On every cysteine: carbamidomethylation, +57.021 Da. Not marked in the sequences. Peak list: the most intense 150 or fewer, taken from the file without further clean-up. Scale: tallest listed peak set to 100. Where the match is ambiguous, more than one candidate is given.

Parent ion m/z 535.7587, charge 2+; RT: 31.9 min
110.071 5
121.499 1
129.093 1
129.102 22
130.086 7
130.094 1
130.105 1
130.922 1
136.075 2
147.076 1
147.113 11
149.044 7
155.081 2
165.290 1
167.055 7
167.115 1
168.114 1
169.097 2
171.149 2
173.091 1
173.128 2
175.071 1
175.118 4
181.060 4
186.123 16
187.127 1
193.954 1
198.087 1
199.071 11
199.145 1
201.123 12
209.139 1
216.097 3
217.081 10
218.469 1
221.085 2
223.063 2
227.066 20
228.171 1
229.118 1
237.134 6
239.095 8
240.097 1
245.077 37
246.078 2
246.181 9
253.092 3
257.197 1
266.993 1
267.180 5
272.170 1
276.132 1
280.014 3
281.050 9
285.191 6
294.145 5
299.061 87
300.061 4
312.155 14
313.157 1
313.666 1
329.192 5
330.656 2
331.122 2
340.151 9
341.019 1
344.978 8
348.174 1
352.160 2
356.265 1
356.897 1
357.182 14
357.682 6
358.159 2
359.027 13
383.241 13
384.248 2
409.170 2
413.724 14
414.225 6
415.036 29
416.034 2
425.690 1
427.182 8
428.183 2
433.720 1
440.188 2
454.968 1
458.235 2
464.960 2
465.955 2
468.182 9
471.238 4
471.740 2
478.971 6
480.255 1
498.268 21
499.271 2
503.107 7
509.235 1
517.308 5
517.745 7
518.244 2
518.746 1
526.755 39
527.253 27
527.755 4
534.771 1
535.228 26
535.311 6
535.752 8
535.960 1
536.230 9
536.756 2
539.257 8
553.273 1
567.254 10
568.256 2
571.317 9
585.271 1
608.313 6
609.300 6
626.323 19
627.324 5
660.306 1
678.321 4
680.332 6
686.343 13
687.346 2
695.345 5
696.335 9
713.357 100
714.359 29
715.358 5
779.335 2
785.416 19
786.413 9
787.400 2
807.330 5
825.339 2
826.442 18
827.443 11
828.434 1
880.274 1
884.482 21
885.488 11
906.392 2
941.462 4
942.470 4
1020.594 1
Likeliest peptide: EDISQDHVK
Conf.: very strong, 99%
Calculated mass: 1069.5040 Da
Share of listed intensity explained: 53%
Bond coverage: 8 of 8
Protein: Ubiquitin-like-conjugating enzyme ATG3 (ATG3, Q9NT62)
Organism: Homo sapiens
Residues whose order the peaks leave open: none
Interpreted peaks:
ion	m/z
y6	713.357
prec-18^2+	526.755
b2	245.077
y6 13C	714.359
prec-18^2+ 13C	527.253
y1-18	129.102
y4	498.268
b2-18	227.066
y5	626.323
y7	826.442
y6^2+	357.182
y7^2+	413.724
y3	383.241
int. IS	201.123
y1	147.113
y7 13C	827.443
a2	217.081
y6-17	696.335
y2	246.181
int. SQDH	468.182
b3-18	340.151
b4-18	427.182
y1-17	130.086
y5-18	608.313
y5-17	609.300
int. HV	237.134
y7^2+ 13C	414.225
y6^2+ 13C	357.682
y6-18	695.345
y6 13C2	715.358
Imm-H	110.071
y5 13C	627.324
b7-18	807.330
prec-18^2+ 13C2	527.755
y8 13C	942.470
y8^2+	471.238
y8	941.462
int. SQ	216.097
int. DH	253.092
b8-18	906.392
y4 13C	499.271
y8^2+ 13C	471.740
y3 13C	384.248
b2 13C	246.078
b7	825.339
int. SQD	331.122
b4-18 13C	428.183
int. IS-28	173.128
int. DHV	352.160
b3	358.159
y6-18^2+	348.174
int. DI	229.118
y4-18	480.255
y5^2+	313.666
int. SQ-18	198.087
y2-18	228.171
int. HV-28	209.139
y1-18 13C	130.105

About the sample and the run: Taxon: Homo sapiens. Method used for fragmentation: HCD.